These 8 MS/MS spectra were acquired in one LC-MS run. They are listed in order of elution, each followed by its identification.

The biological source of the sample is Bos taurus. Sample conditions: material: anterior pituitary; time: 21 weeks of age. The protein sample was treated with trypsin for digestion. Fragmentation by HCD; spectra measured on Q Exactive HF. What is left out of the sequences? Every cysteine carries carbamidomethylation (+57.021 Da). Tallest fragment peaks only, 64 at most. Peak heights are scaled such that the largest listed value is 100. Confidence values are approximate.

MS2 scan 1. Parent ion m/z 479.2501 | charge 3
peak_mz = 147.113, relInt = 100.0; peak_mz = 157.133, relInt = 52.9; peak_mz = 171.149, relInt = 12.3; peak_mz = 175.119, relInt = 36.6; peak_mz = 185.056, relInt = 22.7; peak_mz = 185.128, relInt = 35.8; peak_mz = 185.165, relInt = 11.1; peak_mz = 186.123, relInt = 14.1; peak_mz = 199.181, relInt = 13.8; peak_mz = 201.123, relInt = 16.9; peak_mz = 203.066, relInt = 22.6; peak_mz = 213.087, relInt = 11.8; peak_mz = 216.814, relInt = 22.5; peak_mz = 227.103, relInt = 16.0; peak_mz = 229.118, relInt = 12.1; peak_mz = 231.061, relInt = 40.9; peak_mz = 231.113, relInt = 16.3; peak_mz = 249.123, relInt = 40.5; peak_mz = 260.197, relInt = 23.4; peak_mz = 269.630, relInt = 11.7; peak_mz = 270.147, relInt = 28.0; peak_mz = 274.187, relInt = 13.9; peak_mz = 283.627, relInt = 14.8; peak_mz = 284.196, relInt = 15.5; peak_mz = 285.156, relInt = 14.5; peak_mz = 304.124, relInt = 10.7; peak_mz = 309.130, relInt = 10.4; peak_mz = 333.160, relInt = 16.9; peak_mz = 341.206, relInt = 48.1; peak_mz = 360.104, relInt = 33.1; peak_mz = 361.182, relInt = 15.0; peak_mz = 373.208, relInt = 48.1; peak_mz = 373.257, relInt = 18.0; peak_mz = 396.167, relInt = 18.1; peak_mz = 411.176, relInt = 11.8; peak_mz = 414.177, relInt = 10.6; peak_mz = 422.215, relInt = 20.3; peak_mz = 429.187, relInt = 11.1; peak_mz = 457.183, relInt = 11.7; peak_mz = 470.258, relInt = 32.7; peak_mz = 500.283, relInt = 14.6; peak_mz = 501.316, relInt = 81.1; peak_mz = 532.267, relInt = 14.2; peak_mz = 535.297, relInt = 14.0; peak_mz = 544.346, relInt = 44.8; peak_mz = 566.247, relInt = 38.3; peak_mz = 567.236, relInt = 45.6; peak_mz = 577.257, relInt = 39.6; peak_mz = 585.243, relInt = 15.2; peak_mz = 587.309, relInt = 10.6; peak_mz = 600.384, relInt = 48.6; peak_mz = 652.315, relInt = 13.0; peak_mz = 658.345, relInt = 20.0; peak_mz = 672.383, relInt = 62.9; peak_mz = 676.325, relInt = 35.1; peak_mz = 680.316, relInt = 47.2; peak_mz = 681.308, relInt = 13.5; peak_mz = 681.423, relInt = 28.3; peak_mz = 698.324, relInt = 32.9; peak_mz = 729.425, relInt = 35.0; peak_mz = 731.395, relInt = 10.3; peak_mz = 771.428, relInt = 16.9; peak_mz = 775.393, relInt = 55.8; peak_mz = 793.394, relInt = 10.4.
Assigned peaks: y(1) +K = 147.113 | y(3) +PE = 373.208 | y(5) +VD = 587.309 | y(6) +A = 658.345 | y(7) +L = 771.428 | b(3) +HYQ = 429.187 | b(4) +H = 566.247 | b(4)²⁺ = 283.627 | b(5)²⁺ +V = 333.160 | b(9)²⁺ = 532.267 | b(3)-H2O = 411.176
Sequence: HYQHVLAVDPEK [99%]
PTMs: none | Elemental formula: C65H98N18O19 | Share of listed intensity explained: 18% | Species: Bos taurus

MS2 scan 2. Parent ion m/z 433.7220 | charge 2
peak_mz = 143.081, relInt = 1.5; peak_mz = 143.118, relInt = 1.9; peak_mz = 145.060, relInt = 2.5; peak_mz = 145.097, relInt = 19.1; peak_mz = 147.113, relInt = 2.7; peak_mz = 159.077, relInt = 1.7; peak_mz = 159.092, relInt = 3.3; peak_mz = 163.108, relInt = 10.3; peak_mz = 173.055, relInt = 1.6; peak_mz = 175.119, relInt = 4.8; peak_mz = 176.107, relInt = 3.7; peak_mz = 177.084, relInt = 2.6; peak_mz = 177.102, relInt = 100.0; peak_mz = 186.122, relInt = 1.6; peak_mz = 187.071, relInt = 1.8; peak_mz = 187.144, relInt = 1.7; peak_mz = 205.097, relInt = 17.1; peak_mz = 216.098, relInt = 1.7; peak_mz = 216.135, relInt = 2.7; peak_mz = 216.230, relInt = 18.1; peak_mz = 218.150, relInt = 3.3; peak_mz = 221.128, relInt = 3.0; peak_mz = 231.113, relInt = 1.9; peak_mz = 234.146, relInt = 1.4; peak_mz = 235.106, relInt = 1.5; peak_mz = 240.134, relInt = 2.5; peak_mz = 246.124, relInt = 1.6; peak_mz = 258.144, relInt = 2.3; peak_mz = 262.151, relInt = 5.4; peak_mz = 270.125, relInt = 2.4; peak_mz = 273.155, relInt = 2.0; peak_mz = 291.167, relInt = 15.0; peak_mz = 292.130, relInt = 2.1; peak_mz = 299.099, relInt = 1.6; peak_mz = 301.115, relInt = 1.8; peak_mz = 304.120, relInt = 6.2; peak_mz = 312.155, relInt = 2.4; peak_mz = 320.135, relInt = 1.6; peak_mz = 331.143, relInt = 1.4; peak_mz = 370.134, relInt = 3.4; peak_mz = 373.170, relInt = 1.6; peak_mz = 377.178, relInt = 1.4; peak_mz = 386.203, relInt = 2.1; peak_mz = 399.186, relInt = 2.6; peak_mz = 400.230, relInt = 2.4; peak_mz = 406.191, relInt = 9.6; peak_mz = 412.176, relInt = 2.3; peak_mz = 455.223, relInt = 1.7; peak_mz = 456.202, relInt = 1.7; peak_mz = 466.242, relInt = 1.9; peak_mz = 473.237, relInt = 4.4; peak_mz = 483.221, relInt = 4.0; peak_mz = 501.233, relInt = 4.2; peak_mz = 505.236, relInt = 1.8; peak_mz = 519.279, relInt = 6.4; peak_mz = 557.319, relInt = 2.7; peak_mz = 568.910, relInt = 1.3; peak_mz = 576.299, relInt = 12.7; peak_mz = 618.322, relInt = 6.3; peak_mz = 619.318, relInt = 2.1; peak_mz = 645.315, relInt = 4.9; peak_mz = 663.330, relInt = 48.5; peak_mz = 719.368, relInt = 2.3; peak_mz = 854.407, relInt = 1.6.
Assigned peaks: y(1) +R = 175.119 | y(2) +S = 262.151 | y(3) +D = 377.178 | y(4) +Q = 505.236 | y(5) +L = 618.322 | y(6) +T = 719.368 | b(2)-H2O = 231.113 | b(4)-NH3 = 473.237 | a(2) = 221.128
Sequence: FTLQDSR [90%]
PTMs: none | Elemental formula: C37H59N11O13 | Share of listed intensity explained: 8%

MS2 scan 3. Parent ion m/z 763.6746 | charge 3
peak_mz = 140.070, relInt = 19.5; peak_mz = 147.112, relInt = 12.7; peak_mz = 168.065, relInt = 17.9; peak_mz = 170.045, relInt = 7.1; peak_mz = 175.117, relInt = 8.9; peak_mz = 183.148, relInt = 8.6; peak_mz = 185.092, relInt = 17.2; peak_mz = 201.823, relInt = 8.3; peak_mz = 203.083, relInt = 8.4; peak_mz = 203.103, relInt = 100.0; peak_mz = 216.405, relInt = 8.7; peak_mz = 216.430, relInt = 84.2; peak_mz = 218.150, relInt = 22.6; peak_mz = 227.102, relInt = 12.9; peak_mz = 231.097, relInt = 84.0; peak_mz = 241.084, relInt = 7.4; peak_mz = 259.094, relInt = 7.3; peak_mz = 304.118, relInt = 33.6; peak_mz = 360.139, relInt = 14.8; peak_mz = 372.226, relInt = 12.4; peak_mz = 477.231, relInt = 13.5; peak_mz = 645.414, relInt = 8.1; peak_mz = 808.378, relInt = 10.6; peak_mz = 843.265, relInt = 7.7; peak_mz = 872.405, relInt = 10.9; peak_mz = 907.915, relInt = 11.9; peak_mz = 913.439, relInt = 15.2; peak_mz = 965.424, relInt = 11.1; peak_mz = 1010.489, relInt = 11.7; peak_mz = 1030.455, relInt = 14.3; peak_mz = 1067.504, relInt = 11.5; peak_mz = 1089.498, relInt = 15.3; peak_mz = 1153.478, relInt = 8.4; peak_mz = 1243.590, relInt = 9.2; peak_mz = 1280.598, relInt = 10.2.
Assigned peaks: y(1) +K = 147.112 | y(2) +A = 218.150 | y(5) +SGD = 477.231 | y(12) = 1243.590 | y(16)²⁺ = 808.378 | y(18)²⁺ +GA = 872.405 | y(19)²⁺ +A = 907.915 | b(2) +TE = 231.097 | b(3) +E = 360.139 | y(11)-NH3 = 1089.498 | a(2) = 203.103 | int(EE) = 259.094
Sequence: TEEDAGALSGDHSQATELSGDAK [90%]
PTMs: none | Elemental formula: C91H145N27O42 | Share of listed intensity explained: 47% | Species: Bos taurus

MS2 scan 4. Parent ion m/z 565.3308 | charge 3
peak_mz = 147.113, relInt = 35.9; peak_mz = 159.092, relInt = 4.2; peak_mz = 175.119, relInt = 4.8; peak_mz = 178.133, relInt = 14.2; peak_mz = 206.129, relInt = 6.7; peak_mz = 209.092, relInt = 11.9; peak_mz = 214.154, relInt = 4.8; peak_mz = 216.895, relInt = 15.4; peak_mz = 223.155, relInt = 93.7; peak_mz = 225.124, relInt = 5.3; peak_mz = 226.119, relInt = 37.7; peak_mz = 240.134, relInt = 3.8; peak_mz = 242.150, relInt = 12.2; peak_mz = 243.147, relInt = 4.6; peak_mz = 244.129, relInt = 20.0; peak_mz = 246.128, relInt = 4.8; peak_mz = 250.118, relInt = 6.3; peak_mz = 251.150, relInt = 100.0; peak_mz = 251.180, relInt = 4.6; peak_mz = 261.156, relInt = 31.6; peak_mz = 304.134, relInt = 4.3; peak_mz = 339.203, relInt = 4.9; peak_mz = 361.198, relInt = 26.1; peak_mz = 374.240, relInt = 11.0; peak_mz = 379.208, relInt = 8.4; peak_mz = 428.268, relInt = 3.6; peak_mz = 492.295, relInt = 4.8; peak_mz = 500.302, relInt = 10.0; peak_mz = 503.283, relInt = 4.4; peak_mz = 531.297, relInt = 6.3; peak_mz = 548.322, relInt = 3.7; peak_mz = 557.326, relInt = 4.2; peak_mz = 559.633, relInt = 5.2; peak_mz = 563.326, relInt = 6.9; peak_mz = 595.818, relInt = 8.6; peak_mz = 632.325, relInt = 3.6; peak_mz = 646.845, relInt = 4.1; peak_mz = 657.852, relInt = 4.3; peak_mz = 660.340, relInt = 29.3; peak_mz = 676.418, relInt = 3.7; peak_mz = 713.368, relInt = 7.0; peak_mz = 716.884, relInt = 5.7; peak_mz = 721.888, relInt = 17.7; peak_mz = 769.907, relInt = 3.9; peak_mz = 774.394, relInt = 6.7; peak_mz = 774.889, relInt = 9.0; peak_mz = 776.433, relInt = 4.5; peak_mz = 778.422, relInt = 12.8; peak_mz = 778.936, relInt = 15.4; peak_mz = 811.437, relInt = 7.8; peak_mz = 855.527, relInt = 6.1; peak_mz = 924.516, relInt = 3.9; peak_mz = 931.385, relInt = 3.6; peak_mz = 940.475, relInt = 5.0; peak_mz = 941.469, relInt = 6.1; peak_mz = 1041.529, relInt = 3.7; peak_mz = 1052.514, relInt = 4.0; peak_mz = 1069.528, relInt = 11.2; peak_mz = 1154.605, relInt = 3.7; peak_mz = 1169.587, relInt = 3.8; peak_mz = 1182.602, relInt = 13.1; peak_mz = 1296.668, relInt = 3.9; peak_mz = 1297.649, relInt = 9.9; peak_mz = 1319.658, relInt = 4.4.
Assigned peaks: y(1) +K = 147.113 | y(8) = 855.527 | y(8)²⁺ = 428.268 | y(9)²⁺ +Q = 492.295 | b(4) = 500.302
Sequence: RMVIPNQPPLTATKK [90%]
PTMs: none | Elemental formula: C75H132N22O20S | Share of listed intensity explained: 8% | Species: Bos taurus

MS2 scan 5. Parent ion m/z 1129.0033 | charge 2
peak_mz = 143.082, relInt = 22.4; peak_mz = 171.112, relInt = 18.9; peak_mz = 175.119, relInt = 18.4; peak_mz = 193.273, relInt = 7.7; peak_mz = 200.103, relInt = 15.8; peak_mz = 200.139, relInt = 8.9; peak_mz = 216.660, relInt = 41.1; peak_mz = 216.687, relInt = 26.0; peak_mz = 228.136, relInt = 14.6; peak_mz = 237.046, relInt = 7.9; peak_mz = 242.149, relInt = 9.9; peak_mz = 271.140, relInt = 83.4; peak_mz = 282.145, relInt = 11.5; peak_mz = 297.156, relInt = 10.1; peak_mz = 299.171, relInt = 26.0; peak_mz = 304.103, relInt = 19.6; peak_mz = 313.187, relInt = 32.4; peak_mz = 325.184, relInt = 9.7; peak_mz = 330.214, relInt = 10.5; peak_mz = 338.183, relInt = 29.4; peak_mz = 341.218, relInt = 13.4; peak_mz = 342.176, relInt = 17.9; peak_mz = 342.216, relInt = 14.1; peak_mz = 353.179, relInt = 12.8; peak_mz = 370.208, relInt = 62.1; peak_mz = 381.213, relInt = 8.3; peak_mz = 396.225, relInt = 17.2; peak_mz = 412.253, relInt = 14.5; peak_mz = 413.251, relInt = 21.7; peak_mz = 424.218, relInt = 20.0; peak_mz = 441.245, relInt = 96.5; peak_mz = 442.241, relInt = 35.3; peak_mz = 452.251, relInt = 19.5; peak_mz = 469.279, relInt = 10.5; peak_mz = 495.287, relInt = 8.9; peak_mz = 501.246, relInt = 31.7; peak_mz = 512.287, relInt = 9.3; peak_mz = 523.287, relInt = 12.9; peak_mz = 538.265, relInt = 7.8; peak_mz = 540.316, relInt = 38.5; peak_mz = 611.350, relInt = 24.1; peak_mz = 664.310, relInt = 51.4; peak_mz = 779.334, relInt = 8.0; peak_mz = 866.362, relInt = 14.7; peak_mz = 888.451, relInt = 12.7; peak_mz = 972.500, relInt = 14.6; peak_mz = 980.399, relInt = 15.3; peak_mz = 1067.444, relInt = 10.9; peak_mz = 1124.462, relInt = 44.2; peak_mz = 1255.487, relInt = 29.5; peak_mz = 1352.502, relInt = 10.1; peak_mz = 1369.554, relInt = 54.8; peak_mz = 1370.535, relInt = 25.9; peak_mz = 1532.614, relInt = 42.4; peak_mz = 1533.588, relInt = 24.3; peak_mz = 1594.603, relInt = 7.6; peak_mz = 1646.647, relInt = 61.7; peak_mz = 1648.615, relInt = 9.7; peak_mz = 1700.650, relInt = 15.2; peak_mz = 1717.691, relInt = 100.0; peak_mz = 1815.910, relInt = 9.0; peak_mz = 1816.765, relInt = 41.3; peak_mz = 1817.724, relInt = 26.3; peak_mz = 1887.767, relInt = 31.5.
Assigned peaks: y(1) +R = 175.119 | y(2) +Y = 338.183 | y(3) +Y = 501.246 | y(4) +Y = 664.310 | y(5) +D = 779.334 | y(6) +S = 866.362 | y(7) +N = 980.399 | y(8) +S = 1067.444 | y(9) +G = 1124.462 | y(10) +M = 1255.487 | y(11) +N = 1369.554 | y(12) +Y = 1532.614 | y(13) +N = 1646.647 | y(14) +A = 1717.691 | y(15) +V = 1816.765 | y(16) +A = 1887.767 | b(2) +AA = 143.082 | b(3) +Q = 271.140 | b(4) +V = 370.208 | b(5) +A = 441.245 | b(6) +V = 540.316 | b(7) +A = 611.350 | b(9) +NY = 888.451 | y(11)-NH3 = 1352.502 | y(14)-NH3 = 1700.650 | b(4)-NH3 = 353.179 | b(5)-NH3 = 424.218 | b(6)-NH3 = 523.287 | a(4) = 342.216 | a(5) = 413.251 | int(VA) = 171.112 | int(AQ) = 200.103 | int(QV-CO) = 200.139 | int(QV) = 228.136 | int(AVA) = 242.149 | int(AQV) = 299.171 | int(VAVA) = 341.218
Sequence: AAQVAVANYNMGSNSDYYYR [99%]
PTMs: none | Elemental formula: C98H141N27O33S | Share of listed intensity explained: 72% | Species: Bos taurus

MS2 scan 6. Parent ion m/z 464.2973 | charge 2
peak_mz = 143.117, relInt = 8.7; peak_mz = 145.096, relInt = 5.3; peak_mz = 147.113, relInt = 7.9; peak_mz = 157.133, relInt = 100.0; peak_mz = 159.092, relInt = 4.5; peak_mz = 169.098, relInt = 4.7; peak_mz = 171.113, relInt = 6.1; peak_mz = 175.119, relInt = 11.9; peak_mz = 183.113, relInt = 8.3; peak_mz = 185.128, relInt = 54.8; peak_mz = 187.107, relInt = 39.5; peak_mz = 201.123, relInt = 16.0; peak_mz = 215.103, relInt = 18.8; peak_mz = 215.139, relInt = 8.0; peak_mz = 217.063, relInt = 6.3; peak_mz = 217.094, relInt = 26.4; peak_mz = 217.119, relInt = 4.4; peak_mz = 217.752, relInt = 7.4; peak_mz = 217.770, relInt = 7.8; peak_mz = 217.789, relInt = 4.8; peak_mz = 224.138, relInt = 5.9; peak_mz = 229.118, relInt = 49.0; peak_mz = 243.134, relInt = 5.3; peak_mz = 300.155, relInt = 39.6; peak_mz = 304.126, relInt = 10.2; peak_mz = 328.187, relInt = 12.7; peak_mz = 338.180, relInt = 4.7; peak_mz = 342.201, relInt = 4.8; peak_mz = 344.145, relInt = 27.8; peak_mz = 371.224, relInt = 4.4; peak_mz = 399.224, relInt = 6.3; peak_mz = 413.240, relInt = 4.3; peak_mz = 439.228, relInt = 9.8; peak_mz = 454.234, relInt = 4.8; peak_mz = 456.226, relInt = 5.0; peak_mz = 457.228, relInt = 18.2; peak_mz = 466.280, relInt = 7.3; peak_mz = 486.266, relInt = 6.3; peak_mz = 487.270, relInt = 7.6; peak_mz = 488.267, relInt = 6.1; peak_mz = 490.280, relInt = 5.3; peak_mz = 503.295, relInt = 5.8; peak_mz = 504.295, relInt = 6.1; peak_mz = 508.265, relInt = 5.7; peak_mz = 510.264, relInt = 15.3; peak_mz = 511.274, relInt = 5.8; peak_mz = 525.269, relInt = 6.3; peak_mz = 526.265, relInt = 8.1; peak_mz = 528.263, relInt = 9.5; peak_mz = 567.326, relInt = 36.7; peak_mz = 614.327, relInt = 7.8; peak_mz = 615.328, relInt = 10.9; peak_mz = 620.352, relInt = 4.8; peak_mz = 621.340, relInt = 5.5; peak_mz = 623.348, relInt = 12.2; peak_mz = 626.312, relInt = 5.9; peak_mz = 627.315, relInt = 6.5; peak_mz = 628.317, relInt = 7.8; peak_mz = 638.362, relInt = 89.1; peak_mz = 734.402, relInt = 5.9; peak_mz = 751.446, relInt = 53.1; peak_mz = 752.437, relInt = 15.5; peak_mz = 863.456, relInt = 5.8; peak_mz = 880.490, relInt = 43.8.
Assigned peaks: y(1) +K = 147.113 | b(2) +AV = 171.113 | b(3) +E = 300.155 | b(4) +L = 413.240 | y(2)-NH3 = 201.123 | a(2) = 143.117
Sequence: AVELLLAAK [90%]
PTMs: none | Elemental formula: C43H78N10O12 | Share of listed intensity explained: 9% | Species: Bos taurus

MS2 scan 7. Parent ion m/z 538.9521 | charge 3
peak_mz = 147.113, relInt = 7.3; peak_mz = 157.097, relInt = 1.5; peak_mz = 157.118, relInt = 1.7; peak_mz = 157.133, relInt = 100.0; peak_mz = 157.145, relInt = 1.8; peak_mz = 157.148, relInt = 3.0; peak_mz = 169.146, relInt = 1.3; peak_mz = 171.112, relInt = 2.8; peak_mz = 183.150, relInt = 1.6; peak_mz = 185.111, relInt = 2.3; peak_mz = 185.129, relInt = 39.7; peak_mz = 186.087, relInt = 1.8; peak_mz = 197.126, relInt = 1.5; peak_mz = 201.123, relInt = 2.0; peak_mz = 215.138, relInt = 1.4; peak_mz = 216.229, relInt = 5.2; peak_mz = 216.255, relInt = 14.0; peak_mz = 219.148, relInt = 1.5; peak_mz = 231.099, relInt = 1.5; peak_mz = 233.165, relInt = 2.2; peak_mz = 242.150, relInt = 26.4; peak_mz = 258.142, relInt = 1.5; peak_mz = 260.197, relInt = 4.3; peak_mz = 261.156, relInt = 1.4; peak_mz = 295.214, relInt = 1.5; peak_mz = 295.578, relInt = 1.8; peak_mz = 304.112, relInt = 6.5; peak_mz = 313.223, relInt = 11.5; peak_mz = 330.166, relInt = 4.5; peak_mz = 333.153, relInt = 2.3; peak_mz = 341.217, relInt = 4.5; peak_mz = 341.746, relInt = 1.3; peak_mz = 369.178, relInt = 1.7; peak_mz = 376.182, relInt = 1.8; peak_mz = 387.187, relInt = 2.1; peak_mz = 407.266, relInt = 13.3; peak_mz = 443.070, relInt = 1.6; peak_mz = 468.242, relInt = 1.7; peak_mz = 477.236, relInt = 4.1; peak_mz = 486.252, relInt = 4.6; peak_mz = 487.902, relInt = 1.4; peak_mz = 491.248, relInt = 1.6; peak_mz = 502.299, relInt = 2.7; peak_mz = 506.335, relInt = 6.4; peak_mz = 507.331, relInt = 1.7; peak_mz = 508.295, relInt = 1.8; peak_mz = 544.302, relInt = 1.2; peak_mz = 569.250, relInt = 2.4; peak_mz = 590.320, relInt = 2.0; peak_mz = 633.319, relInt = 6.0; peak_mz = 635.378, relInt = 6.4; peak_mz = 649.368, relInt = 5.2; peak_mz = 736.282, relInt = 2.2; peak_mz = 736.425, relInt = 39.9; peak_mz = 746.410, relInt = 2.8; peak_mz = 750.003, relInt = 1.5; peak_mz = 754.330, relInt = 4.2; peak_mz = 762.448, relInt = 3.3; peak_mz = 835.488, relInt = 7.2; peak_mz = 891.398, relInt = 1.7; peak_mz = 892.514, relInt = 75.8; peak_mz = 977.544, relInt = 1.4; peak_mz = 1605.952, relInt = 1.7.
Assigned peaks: y(1) +K = 147.113 | y(5) = 502.299 | y(6) +F = 649.368 | y(7) +I = 762.448 | b(5) = 569.250 | b(7) +AN = 754.330
Sequence: HCLSAANVIFGQIGK [90%]
PTMs: only the fixed ones | Elemental formula: C71H115N21O20S | Share of listed intensity explained: 5% | Species: Bos taurus
Probable second peptide in the scan: ALGVTEVFIK, charge 2, m/z 538.82; its peaks: b(2) = 185.129 | b(3) = 242.150 | y(2) = 260.197 | b(4) = 341.217 | y(3) = 407.266 | y(4) = 506.335 | y(5) = 635.378 | y(6) = 736.425 | y(7) = 835.488 | y(8) = 892.514

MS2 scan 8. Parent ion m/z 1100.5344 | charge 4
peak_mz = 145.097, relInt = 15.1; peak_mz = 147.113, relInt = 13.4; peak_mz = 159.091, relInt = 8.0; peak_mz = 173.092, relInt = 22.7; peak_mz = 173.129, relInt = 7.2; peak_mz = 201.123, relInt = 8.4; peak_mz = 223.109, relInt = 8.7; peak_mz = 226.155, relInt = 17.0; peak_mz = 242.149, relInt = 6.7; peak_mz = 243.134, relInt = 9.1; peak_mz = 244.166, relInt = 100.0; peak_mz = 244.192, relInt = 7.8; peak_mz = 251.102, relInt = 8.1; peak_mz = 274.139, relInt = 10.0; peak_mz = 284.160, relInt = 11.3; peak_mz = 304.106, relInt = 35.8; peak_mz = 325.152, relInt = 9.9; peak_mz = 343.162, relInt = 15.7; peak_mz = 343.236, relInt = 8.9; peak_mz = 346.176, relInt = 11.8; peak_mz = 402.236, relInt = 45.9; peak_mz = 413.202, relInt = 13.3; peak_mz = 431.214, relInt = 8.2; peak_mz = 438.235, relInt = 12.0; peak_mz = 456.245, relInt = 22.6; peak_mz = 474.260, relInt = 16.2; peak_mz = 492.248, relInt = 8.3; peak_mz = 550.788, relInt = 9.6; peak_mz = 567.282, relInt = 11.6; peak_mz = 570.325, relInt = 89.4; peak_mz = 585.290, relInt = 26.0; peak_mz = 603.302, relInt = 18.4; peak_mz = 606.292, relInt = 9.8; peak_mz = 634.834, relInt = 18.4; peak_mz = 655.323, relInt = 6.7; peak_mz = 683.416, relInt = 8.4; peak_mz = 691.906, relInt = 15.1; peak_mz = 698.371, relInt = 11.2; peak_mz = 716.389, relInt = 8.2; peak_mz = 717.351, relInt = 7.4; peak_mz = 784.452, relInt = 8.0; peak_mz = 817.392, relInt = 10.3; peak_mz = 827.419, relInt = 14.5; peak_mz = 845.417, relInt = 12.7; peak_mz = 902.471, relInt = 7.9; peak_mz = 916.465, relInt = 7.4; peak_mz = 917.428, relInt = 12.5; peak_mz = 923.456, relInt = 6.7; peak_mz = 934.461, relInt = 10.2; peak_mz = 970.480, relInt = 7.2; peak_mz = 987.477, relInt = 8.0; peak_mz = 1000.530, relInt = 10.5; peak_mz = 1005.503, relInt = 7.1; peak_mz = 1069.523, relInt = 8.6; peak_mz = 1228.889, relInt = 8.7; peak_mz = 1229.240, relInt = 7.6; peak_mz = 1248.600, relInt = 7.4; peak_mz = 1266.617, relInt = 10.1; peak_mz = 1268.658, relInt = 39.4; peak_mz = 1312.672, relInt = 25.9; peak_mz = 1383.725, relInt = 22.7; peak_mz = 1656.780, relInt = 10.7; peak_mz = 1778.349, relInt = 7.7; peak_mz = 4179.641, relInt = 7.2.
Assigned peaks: y(1) +K = 147.113 | y(2) +P = 244.166 | y(3) +V = 343.236 | y(11) = 1312.672 | y(11)³⁺ = 438.235 | y(12) +A = 1383.725 | b(2) +TA = 173.092 | b(3) +T = 274.139 | b(5) +SL = 474.260 | b(6) +E = 603.302 | b(7) +L = 716.389 | b(8) +E = 845.417 | y(2)-H2O = 226.155 | b(4)-H2O = 343.162 | b(5)-H2O = 456.245 | b(6)-H2O = 585.290 | b(7)-H2O = 698.371 | b(8)-H2O = 827.419 | a(2) = 145.097 | int(LAG) = 242.149 | int(TSLE) = 431.214 | Imm-W = 159.091
Sequence: TATSLELEWDNSEAEVQEYKVEYSTLAGEQYHELLVPK [90%]
PTMs: none | Elemental formula: C196H296N46O69 | Share of listed intensity explained: 42% | Species: Bos taurus